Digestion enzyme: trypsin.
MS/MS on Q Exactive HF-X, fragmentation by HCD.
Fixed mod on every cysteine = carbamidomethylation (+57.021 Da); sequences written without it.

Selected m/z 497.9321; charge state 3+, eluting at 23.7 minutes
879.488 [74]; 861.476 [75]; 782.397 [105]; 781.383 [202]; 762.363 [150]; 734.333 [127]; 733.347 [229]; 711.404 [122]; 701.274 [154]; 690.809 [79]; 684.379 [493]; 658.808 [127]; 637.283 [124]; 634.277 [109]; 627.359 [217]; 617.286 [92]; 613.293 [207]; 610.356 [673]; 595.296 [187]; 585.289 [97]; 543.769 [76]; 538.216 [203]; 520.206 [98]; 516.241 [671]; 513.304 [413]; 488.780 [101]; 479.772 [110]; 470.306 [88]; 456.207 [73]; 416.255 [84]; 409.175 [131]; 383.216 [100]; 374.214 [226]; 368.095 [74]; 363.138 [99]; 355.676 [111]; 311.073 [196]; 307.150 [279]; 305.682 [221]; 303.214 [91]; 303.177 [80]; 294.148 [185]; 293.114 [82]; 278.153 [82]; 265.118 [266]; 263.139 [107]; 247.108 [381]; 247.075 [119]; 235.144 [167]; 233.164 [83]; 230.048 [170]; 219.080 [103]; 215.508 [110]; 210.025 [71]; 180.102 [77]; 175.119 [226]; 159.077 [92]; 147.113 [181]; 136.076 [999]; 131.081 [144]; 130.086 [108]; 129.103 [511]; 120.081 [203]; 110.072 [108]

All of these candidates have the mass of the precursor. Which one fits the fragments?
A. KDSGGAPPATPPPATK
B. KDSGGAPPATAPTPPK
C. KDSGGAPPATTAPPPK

A, sequence KDSGGAPPATPPPATK. Count of matched b and y ions: 13 for A, 11 for B and 11 for C.

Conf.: 0.99
Annotation: [(610.36, "y6"), (516.24, "b6"), (129.10, "y1-H2O"), (513.30, "y5"), (307.15, "b7 2+"), (305.68, "y6 2+"), (613.29, "b7"), (781.38, "b9"), (147.11, "y1"), (711.40, "y7"), (355.68, "b8 2+"), (479.77, "y10-H2O 2+"), (130.09, "y1-NH3"), (488.78, "y10 2+"), (416.26, "y4"), (861.48, "y9-H2O"), (879.49, "y9")]